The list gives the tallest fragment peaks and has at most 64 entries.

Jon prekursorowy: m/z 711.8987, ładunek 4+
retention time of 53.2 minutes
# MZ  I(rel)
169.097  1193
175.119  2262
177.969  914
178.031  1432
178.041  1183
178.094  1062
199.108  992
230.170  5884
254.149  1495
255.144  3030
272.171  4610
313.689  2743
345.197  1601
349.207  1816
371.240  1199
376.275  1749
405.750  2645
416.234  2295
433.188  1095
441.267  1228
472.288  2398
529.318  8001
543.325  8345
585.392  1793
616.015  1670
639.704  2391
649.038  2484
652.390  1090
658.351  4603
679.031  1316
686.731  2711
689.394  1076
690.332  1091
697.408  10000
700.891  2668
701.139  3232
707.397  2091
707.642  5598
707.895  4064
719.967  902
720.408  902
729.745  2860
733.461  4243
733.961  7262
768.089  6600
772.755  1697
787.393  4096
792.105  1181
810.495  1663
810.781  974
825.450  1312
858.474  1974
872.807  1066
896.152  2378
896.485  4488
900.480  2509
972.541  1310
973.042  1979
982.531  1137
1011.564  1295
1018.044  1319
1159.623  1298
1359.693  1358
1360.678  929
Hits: none found
Neutral mass: 2843.566 Da

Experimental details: The analysed material came from Oceanidesulfovibrio marinus. Recorded for this sample: run type: fraction series; strain: CS1; material: cells. Enzyme: trypsin. Setup: Q Exactive Plus, HCD.